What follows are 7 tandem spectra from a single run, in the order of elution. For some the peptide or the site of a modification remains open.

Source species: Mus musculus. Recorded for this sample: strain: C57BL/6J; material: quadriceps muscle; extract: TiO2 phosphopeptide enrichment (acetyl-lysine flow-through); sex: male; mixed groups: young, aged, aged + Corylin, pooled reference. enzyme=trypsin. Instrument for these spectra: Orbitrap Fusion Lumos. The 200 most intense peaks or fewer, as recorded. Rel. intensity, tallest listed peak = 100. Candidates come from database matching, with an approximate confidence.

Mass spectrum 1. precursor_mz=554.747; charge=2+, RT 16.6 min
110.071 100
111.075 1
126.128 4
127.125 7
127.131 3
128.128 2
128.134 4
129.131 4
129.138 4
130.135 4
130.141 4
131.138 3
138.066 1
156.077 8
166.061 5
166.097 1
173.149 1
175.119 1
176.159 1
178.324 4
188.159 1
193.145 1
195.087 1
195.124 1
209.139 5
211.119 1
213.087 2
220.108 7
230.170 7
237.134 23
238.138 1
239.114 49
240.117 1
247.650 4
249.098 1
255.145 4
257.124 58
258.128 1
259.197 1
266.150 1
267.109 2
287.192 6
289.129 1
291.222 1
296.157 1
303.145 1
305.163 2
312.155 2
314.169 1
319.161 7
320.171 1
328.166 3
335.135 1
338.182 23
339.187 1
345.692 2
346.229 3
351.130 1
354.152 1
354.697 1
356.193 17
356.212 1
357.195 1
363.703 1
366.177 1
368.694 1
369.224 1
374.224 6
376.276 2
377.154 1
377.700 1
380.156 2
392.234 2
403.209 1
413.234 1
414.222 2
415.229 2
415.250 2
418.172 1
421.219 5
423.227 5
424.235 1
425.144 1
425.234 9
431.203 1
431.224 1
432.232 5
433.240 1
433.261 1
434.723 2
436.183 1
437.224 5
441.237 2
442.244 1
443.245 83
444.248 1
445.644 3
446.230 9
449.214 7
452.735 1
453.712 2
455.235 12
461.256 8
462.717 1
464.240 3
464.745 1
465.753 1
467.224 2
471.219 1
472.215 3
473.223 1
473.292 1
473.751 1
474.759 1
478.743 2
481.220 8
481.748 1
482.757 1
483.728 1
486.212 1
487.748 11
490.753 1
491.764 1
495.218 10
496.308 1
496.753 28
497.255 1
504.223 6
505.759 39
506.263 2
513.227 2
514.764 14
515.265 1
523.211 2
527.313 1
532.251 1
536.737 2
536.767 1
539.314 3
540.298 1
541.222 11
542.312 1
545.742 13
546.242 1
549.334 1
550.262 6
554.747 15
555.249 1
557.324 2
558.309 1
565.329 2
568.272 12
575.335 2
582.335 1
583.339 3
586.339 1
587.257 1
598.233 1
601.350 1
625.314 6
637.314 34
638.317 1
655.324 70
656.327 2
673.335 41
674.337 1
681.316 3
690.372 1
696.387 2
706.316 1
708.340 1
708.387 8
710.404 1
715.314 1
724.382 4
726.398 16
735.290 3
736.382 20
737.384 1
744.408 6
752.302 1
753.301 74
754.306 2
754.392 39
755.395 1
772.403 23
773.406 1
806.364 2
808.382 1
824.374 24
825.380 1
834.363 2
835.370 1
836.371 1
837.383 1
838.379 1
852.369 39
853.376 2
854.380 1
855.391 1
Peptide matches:
#1 [TMT6plex]-GSS[Phospho]PDVHT - 0.98
Modifications: a TMT 6/10/11-plex tag on the N-terminus and phosphorylation on S3 | Calculated monoisotopic mass: 1107.4801 Da | Matched intensity: 66% | Bond coverage: 7 of 7 | Protein's organism: Mus musculus
Peak labels: 110.071 -> H immonium, 111.075 -> H immonium iso1, 126.128 -> reporter ion, 127.125 -> reporter ion, 127.131 -> reporter ion, 128.128 -> reporter ion, 128.134 -> reporter ion, 129.131 -> reporter ion, 129.138 -> reporter ion, 130.135 -> reporter ion, 130.141 -> reporter ion, 131.138 -> reporter ion, 209.139 -> internal VH-CO, 213.087 -> internal PD, 230.170 -> whole tag, 237.134 -> internal VH, 238.138 -> internal VH iso1, 239.114 -> y2-H2O, 240.117 -> y2-H2O iso1, 257.124 -> y2, 258.128 -> y2 iso1, 259.197 -> a1, 287.192 -> b1, 312.155 -> internal PDV, 338.182 -> y3-H2O, 339.187 -> y3-H2O iso1, 346.229 -> a2, 356.193 -> y3, 356.212 -> b2-H2O, 357.195 -> y3 iso1, 374.224 -> b2, 443.245 -> b3-H3PO4, 444.248 -> b3-H3PO4 iso1, 446.230 -> b7-H3PO4(2+), 449.214 -> internal PDVH, 471.219 -> y4, 486.212 -> b7-H2O(2+), 495.218 -> b7(2+), 505.759 -> p-H3PO4(2+), 506.263 -> p-H3PO4(2+) iso1, 513.227 -> a3, 523.211 -> b3-H2O, 540.298 -> b4-H3PO4, 541.222 -> b3, 545.742 -> p-H2O(2+), 546.242 -> p-H2O(2+) iso1, 550.262 -> y5-H2O, 554.747 -> p(2+), 555.249 -> p(2+) iso1, 568.272 -> y5, 655.324 -> b5-H3PO4, 656.327 -> b5-H3PO4 iso1, 735.290 -> b5-H2O, 753.301 -> b5, 754.306 -> b5 iso1, 754.392 -> b6-H3PO4, 755.395 -> b6-H3PO4 iso1, 824.374 -> a6, 825.380 -> a6 iso1, 834.363 -> b6-H2O, 835.370 -> b6-H2O iso1, 836.371 -> b6-H2O iso2, 852.369 -> b6, 853.376 -> b6 iso1, 854.380 -> b6 iso2, 855.391 -> b6 iso3

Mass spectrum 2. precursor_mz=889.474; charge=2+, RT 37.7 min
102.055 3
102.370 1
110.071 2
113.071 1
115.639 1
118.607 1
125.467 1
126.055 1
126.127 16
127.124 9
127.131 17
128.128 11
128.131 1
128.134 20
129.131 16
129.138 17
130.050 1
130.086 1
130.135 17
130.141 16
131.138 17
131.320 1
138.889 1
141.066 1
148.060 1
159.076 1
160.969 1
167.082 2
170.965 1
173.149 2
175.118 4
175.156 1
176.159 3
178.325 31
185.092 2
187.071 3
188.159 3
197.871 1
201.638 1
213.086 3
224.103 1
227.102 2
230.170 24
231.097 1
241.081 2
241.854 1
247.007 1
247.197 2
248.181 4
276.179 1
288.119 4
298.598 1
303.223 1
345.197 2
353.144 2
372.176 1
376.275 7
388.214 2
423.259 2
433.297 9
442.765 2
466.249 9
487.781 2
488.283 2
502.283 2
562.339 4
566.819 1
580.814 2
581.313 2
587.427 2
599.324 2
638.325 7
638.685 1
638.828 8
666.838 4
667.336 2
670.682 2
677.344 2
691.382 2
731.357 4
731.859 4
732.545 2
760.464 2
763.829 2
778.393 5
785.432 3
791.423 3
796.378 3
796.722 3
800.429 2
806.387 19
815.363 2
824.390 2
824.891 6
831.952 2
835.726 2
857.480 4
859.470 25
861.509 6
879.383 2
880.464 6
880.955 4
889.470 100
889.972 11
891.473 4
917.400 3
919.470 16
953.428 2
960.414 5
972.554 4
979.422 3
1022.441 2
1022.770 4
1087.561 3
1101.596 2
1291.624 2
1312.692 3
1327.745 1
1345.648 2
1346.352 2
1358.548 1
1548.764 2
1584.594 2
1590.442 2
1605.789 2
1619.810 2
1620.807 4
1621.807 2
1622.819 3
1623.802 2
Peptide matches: unassigned

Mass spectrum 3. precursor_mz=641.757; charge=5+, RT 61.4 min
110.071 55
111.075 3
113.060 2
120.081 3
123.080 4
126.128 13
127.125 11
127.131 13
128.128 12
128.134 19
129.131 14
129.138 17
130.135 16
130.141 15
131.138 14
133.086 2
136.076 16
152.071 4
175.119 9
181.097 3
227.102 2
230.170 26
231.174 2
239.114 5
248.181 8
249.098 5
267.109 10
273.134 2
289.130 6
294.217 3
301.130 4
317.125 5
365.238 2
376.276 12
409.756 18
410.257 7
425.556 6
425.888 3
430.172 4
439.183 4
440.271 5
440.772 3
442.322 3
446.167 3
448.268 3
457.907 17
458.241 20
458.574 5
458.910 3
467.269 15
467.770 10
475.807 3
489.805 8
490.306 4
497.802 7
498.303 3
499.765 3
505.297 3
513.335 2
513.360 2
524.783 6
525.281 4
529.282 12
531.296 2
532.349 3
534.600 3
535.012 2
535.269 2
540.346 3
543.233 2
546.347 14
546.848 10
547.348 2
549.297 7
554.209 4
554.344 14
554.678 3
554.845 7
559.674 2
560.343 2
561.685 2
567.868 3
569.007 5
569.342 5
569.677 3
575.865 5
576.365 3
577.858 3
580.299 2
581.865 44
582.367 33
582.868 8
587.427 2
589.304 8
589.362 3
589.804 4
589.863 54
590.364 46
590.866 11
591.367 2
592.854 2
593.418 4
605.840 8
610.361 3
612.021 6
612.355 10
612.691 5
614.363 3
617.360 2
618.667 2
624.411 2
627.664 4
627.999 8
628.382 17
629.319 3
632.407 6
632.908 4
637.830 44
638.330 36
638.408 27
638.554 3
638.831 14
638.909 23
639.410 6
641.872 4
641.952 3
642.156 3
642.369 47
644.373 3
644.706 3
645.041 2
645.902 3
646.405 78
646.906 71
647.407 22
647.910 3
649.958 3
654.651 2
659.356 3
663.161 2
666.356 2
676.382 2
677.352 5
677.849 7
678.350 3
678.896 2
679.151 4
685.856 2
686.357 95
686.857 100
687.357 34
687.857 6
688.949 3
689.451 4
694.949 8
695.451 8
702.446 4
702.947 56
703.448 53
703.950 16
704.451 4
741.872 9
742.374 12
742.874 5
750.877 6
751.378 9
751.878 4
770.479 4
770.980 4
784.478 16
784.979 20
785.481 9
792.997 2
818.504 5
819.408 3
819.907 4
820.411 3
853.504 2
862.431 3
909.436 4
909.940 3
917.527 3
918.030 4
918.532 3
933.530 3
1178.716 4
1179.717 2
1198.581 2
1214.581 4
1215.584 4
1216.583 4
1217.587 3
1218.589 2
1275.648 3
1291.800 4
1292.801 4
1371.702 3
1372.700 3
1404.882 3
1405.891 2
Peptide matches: unassigned

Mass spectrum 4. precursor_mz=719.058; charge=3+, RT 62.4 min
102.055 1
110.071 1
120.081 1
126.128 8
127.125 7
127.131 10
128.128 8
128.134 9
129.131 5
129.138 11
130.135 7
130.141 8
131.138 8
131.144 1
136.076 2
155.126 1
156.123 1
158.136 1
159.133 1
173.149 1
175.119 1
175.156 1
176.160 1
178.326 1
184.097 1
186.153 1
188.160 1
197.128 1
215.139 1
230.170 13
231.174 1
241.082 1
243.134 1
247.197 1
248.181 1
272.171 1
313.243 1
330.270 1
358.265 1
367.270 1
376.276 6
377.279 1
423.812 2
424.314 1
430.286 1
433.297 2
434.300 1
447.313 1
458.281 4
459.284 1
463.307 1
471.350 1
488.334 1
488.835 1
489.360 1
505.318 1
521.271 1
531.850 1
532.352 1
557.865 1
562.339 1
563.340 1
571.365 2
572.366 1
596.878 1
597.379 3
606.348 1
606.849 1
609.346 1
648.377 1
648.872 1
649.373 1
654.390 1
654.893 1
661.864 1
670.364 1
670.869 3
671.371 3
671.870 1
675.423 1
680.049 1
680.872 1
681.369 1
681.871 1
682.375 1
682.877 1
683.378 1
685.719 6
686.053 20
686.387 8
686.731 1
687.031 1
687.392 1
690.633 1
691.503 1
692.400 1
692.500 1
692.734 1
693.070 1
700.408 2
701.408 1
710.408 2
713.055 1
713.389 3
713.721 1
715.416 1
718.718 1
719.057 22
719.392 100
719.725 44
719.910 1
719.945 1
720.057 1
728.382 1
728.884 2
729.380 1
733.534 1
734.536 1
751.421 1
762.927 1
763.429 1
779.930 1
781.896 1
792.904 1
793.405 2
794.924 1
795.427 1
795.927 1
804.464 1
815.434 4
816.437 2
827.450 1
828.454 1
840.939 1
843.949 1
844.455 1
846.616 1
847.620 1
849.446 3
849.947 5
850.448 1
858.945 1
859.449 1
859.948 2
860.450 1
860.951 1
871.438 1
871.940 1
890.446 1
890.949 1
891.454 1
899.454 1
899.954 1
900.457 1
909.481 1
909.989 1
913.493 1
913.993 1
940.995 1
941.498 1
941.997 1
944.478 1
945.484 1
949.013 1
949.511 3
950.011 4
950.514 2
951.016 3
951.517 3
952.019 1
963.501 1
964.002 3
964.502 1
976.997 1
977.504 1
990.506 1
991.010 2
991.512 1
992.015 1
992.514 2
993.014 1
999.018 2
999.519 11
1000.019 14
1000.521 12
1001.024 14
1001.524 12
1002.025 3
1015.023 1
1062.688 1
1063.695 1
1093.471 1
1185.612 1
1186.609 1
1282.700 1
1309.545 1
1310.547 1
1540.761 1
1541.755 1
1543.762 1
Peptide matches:
#1 [TMT6plex]-K[Succinyl]LEDEC[Methylthio]SELK[TMT6plex]K[TMT6plex] - 0.90
Modifications: a TMT 6/10/11-plex tag on the N-terminus, succinylation on K1, methylthio (MMTS) blocking on C6, a TMT 6/10/11-plex tag on K10 and a TMT 6/10/11-plex tag on K11 | Calculated monoisotopic mass: 2154.1521 Da | Matched intensity: 35% | Bond coverage: 10 of 10
Peak labels: 102.055 -> E immonium, 126.128 -> reporter ion, 127.125 -> reporter ion, 127.131 -> reporter ion, 128.128 -> reporter ion, 128.134 -> reporter ion, 129.131 -> reporter ion, 129.138 -> reporter ion, 130.135 -> reporter ion, 130.141 -> reporter ion, 131.138 -> reporter ion, 131.144 -> reporter ion, 230.170 -> whole tag, 231.174 -> whole tag iso1, 358.265 -> y1-H2O, 367.270 -> y2(2+), 376.276 -> y1, 377.279 -> y1 iso1, 423.812 -> y3(2+), 424.314 -> y3(2+) iso1, 430.286 -> a1, 458.281 -> b1, 459.284 -> b1 iso1, 488.334 -> y4(2+), 488.835 -> y4(2+) iso1, 531.850 -> y5(2+), 532.352 -> y5(2+) iso1, 571.365 -> b2, 572.366 -> b2 iso1, 606.348 -> y6(2+), 606.849 -> y6(2+) iso1, 661.864 -> y7-H2O(2+), 670.869 -> y7(2+), 671.371 -> y7(2+) iso1, 671.870 -> y7(2+) iso2, 700.408 -> b3, 701.408 -> b3 iso1, 713.055 -> p-H2O(3+), 713.389 -> p-NH3(3+), 713.721 -> p-NH3(3+) iso1, 719.057 -> p(3+), 728.382 -> y8(2+), 728.884 -> y8(2+) iso1, 729.380 -> y8(2+) iso2, 733.534 -> y2, 734.536 -> y2 iso1, 792.904 -> y9(2+), 793.405 -> y9(2+) iso1, 815.434 -> b4, 816.437 -> b4 iso1, 840.939 -> y10-NH3(2+), 846.616 -> y3, 847.620 -> y3 iso1, 849.446 -> y10(2+), 849.947 -> y10(2+) iso1, 850.448 -> y10(2+) iso2, 890.446 -> b10(2+), 944.478 -> b5, 945.484 -> b5 iso1, 1062.688 -> y5, 1093.471 -> b6, 1309.545 -> b8, 1310.547 -> b8 iso1

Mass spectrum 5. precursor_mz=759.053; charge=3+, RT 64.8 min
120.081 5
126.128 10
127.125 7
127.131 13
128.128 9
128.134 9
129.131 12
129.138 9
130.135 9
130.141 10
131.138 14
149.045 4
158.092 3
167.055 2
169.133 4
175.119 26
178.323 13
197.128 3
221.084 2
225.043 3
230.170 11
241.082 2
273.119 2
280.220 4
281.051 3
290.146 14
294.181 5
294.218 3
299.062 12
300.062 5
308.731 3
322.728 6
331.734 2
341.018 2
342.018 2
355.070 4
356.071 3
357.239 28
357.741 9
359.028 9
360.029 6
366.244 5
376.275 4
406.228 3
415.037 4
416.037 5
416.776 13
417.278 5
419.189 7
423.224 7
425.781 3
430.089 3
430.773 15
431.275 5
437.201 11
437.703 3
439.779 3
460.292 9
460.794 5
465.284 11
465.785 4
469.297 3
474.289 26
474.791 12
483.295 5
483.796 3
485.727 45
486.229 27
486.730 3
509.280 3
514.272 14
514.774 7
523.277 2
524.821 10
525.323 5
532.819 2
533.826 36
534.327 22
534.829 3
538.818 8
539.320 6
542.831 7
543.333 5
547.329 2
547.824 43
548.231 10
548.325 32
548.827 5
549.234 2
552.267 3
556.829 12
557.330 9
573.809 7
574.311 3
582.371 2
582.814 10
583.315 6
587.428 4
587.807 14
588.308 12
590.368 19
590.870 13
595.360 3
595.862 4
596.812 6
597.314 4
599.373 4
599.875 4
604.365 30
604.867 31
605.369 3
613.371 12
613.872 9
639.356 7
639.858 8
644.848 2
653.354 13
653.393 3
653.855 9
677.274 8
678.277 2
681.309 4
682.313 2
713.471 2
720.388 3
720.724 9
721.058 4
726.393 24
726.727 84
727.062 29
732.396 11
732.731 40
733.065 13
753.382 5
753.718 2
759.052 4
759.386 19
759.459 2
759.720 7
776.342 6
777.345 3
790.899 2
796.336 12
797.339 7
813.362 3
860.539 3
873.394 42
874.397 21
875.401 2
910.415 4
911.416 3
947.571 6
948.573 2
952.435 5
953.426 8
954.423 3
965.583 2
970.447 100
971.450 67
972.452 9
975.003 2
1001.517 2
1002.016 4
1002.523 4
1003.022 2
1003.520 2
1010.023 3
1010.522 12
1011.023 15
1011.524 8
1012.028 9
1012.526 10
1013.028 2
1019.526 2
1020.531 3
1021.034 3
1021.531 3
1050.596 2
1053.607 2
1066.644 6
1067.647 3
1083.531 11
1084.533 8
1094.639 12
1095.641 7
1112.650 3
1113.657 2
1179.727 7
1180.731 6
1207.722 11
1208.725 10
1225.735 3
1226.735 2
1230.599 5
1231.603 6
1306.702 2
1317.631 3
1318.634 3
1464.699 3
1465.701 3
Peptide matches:
#1 [TMT6plex]-K[TMT6plex]GSFS[Phospho]FLPPVEEEN[Deamidated]R - 0.80
#2 other - 0.20
Peak labels: 120.081 -> F immonium, 126.128 -> reporter ion, 127.125 -> reporter ion, 127.131 -> reporter ion, 128.128 -> reporter ion, 128.134 -> reporter ion, 129.131 -> reporter ion, 129.138 -> reporter ion, 130.135 -> reporter ion, 130.141 -> reporter ion, 131.138 -> reporter ion, 158.092 -> y1-NH3, 169.133 -> internal PV-CO, 175.119 -> y1, 197.128 -> internal PV, 230.170 -> whole tag, 273.119 -> y2-NH3, 290.146 -> y2, 294.181 -> internal PPV, 294.218 -> b1(2+), 322.728 -> b2(2+), 357.239 -> b3-H2O(2+), 357.741 -> b3-H2O(2+) iso1, 366.244 -> b3(2+), 419.189 -> y3, 423.224 -> internal PPVE, 430.773 -> b4-H2O(2+), 431.275 -> b4-H2O(2+) iso1, 437.201 -> y7(2+), 437.703 -> y7(2+) iso1, 439.779 -> b4(2+), 474.289 -> b5-H3PO4(2+), 474.791 -> b5-H3PO4(2+) iso1, 485.727 -> y8(2+), 486.229 -> y8(2+) iso1, 486.730 -> y8(2+) iso2, 514.272 -> b5-H2O(2+), 514.774 -> b5-H2O(2+) iso1, 523.277 -> b5(2+), 547.824 -> b6-H3PO4(2+), 548.231 -> y4, 548.325 -> b6-H3PO4(2+) iso1, 548.827 -> b6-H3PO4(2+) iso2, 549.234 -> y4 iso1, 552.267 -> internal PPVEE, 587.428 -> b1, 587.807 -> b6-H2O(2+), 588.308 -> b6-H2O(2+) iso1, 596.812 -> b6(2+), 597.314 -> b6(2+) iso1, 604.365 -> b7-H3PO4(2+), 604.867 -> b7-H3PO4(2+) iso1, 605.369 -> b7-H3PO4(2+) iso2, 653.354 -> b7(2+), 653.855 -> b7(2+) iso1, 677.274 -> y5, 678.277 -> y5 iso1, 681.309 -> internal PPVEEE, 682.313 -> internal PPVEEE iso1, 713.471 -> b3-H2O, 726.393 -> p-H3PO4(3+), 753.382 -> p-NH3(3+), 753.718 -> p-NH3(3+) iso1, 759.052 -> p(3+), 776.342 -> y6, 777.345 -> y6 iso1, 860.539 -> b4-H2O, 873.394 -> y7, 874.397 -> y7 iso1, 875.401 -> y7 iso2, 947.571 -> b5-H3PO4, 948.573 -> b5-H3PO4 iso1, 952.435 -> y8-H2O, 953.426 -> y8-NH3, 954.423 -> y8-NH3 iso1, 970.447 -> y8, 971.450 -> y8 iso1, 972.452 -> y8 iso2, 1083.531 -> y9, 1084.533 -> y9 iso1, 1094.639 -> b6-H3PO4, 1095.641 -> b6-H3PO4 iso1, 1207.722 -> b7-H3PO4, 1208.725 -> b7-H3PO4 iso1, 1230.599 -> y10, 1231.603 -> y10 iso1

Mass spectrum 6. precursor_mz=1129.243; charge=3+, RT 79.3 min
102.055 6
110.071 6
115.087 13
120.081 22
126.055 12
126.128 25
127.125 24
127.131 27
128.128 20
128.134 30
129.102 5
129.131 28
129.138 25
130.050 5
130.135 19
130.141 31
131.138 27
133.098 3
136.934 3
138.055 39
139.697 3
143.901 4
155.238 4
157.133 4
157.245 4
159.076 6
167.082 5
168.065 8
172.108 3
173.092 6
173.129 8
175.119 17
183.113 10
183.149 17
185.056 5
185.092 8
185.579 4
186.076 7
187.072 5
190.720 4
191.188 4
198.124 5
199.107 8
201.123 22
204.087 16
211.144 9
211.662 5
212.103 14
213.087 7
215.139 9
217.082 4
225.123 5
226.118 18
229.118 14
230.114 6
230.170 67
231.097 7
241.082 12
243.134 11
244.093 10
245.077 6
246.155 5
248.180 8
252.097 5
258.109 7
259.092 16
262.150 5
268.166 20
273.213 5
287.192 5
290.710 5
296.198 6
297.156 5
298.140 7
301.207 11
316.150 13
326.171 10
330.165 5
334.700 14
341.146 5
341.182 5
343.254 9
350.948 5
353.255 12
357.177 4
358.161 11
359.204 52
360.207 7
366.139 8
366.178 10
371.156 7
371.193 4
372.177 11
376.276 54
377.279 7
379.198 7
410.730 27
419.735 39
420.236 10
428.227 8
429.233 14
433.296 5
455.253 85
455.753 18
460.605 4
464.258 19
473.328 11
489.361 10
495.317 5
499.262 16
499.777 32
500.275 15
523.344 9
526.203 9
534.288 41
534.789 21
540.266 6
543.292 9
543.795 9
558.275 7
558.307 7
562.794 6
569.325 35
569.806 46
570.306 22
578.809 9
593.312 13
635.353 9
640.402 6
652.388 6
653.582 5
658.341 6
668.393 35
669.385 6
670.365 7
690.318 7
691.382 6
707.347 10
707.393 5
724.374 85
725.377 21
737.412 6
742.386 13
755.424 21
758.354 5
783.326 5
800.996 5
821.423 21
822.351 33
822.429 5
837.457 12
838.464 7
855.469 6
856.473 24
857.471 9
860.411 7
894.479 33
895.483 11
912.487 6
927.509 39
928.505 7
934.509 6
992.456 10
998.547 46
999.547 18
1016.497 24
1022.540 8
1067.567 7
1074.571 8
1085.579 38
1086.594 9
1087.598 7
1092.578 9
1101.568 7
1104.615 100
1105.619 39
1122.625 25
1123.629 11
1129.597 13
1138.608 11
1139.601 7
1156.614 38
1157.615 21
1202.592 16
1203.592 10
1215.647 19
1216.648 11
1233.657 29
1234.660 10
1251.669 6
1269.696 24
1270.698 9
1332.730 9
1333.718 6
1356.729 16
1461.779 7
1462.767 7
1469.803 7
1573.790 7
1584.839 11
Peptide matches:
#1 [TMT6plex]-GPGQVSTAASALSLDLQEVEPLGLPQAS[Phospho]PSR with an M+1 precursor - 0.80
#2 [TMT6plex]-GPGQVSTAASALSLDLQ[Deamidated]EVEPLGLPQAS[Phospho]PSR - 0.15
Protein's organism: Mus musculus
Peak labels, taking the likeliest candidate: 102.055 -> E immonium, 126.128 -> reporter ion, 127.125 -> reporter ion, 127.131 -> reporter ion, 128.128 -> reporter ion, 128.134 -> reporter ion, 129.131 -> reporter ion, 129.138 -> reporter ion, 130.135 -> reporter ion, 130.141 -> reporter ion, 131.138 -> reporter ion, 159.076 -> internal AS, 167.082 -> internal PS-H2O, 173.092 -> internal TA, 173.129 -> internal LS-CO, 175.119 -> y1, 183.113 -> internal LS-H2O, 183.149 -> internal PL-CO, 185.092 -> internal PS, 198.124 -> internal PQ-CO, 201.123 -> internal LS, 211.144 -> internal PL, 212.103 -> internal AAS-H2O, 226.118 -> internal PQ, 229.118 -> internal LD, 230.114 -> internal AAS, 230.170 -> whole tag, 258.109 -> internal QE, 262.150 -> y2, 268.166 -> internal PLG, 287.192 -> b1, 297.156 -> internal PQA, 298.140 -> internal SLD-H2O, 316.150 -> internal SLD, 326.171 -> internal VEP, 357.177 -> internal DLQ, 358.161 -> internal EVE, 359.204 -> y3, 360.207 -> y3 iso1, 371.193 -> internal LQE, 428.227 -> y4-H3PO4, 429.233 -> internal LSLD, 499.262 -> y5-H3PO4, 526.203 -> y4, 569.325 -> b4, 640.402 -> a5, 668.393 -> b5, 707.347 -> y13-NH3(2+), 724.374 -> y7-H3PO4, 725.377 -> y7-H3PO4 iso1, 737.412 -> b6-H2O, 755.424 -> b6, 822.351 -> y7, 837.457 -> y8-H3PO4, 838.464 -> y8-H3PO4 iso1, 856.473 -> b7, 857.471 -> b7 iso1, 894.479 -> y9-H3PO4, 895.483 -> y9-H3PO4 iso1, 927.509 -> b8, 928.505 -> b8 iso1, 992.456 -> y9, 998.547 -> b9, 999.547 -> b9 iso1, 1067.567 -> b10-H2O, 1085.579 -> b10, 1104.615 -> y11-H3PO4, 1105.619 -> y11-H3PO4 iso1, 1138.608 -> b11-H2O, 1156.614 -> b11, 1157.615 -> b11 iso1, 1202.592 -> y11, 1203.592 -> y11 iso1, 1233.657 -> y12-H3PO4, 1234.660 -> y12-H3PO4 iso1, 1269.696 -> b12, 1270.698 -> b12 iso1, 1332.730 -> y13-H3PO4, 1356.729 -> b13, 1461.779 -> y14-H3PO4, 1469.803 -> b14, 1584.839 -> b15

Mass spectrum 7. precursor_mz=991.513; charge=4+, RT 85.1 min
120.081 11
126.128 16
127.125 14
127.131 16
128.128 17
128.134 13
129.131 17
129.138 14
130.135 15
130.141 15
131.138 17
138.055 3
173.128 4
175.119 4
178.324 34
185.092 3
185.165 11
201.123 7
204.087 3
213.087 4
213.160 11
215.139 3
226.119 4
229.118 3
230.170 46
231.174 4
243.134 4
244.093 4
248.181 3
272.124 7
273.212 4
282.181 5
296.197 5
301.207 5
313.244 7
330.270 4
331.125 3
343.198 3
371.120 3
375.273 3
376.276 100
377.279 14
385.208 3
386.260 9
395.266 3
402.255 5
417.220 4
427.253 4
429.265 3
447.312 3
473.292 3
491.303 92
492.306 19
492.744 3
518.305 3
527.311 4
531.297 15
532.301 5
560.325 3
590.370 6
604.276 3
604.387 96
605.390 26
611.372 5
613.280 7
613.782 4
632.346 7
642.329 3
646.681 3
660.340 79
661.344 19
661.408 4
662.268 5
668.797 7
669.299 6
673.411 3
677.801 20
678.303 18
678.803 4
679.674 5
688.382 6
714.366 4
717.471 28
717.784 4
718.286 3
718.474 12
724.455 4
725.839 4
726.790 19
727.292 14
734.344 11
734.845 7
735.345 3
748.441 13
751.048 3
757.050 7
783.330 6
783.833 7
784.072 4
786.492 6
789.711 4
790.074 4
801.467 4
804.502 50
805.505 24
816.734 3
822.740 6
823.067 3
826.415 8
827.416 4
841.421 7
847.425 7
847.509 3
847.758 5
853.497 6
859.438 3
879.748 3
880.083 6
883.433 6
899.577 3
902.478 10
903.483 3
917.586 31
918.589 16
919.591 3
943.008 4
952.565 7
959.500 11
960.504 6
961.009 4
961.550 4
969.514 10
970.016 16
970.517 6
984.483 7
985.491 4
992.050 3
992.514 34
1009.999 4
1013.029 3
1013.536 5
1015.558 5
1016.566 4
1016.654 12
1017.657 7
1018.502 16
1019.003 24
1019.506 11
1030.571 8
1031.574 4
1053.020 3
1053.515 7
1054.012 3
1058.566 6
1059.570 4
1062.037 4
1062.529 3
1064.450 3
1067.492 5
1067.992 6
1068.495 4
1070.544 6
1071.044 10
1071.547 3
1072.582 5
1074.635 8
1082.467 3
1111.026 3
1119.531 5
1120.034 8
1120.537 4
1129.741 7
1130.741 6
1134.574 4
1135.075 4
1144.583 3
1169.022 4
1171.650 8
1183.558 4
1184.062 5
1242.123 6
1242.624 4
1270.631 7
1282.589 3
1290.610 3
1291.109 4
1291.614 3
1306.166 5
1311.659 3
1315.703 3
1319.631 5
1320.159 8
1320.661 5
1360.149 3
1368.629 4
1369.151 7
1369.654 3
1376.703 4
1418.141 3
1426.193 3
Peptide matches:
#1 [TMT6plex]-ATEEPS[Phospho]GTGS[Phospho]DELIK[TMT6plex]SDQVNGVLVLSLLDK[TMT6plex] with an M+1 precursor - 0.45
#2 [TMT6plex]-ATEEPS[Phospho]GTGS[Phospho]DELIK[TMT6plex]SDQVN[Deamidated]GVLVLSLLDK[TMT6plex] - 0.35
#3 [TMT6plex]-ATEEPSGT[Phospho]GS[Phospho]DELIK[TMT6plex]SDQVNGVLVLSLLDK[TMT6plex] with an M+1 precursor - 0.10
Protein's organism: Mus musculus
Peak labels, taking the likeliest candidate: 126.128 -> reporter ion, 127.125 -> reporter ion, 127.131 -> reporter ion, 128.128 -> reporter ion, 128.134 -> reporter ion, 129.131 -> reporter ion, 129.138 -> reporter ion, 130.135 -> reporter ion, 130.141 -> reporter ion, 131.138 -> reporter ion, 173.128 -> internal LS-CO, 185.165 -> internal VL-CO, 201.123 -> internal LS, 213.160 -> internal VL, 215.139 -> internal EL-CO, 229.118 -> internal LD, 230.170 -> whole tag, 231.174 -> whole tag iso1, 243.134 -> internal EL, 244.093 -> internal DQ, 273.212 -> a1, 301.207 -> b1, 331.125 -> internal SDQ, 376.276 -> y1, 377.279 -> y1 iso1, 402.255 -> b2, 473.292 -> y2-H2O, 491.303 -> y2, 492.306 -> y2 iso1, 531.297 -> b3, 532.301 -> b3 iso1, 560.325 -> internal K[TMT6plex]SD, 604.387 -> y3, 605.390 -> y3 iso1, 632.346 -> a4, 642.329 -> b4-H2O, 660.340 -> b4, 661.344 -> b4 iso1, 673.411 -> internal IK[TMT6plex]SD, 688.382 -> internal K[TMT6plex]SDQ, 717.471 -> y4, 718.474 -> y4 iso1, 786.492 -> y5-H2O, 804.502 -> y5, 805.505 -> y5 iso1, 826.415 -> b6-H3PO4, 827.416 -> b6-H3PO4 iso1, 883.433 -> b7-H3PO4, 899.577 -> y6-H2O, 917.586 -> y6, 918.589 -> y6 iso1, 919.591 -> y6 iso2, 984.483 -> b8-H3PO4, 985.491 -> b8-H3PO4 iso1, 1016.654 -> y7, 1017.657 -> y7 iso1, 1018.502 -> b15-H3PO4(2+), 1019.003 -> b15-H3PO4(2+) iso1, 1019.506 -> b15-H3PO4(2+) iso2, 1064.450 -> b8-H2O, 1067.492 -> b15(2+), 1067.992 -> b15(2+) iso1, 1068.495 -> b15(2+) iso2, 1082.467 -> b8, 1119.531 -> b17-H3PO4(2+), 1120.034 -> b17-H3PO4(2+) iso1, 1120.537 -> b17-H3PO4(2+) iso2, 1129.741 -> y8, 1130.741 -> y8 iso1, 1144.583 -> y27(3+), 1183.558 -> b18-H3PO4(2+), 1184.062 -> b18-H3PO4(2+) iso1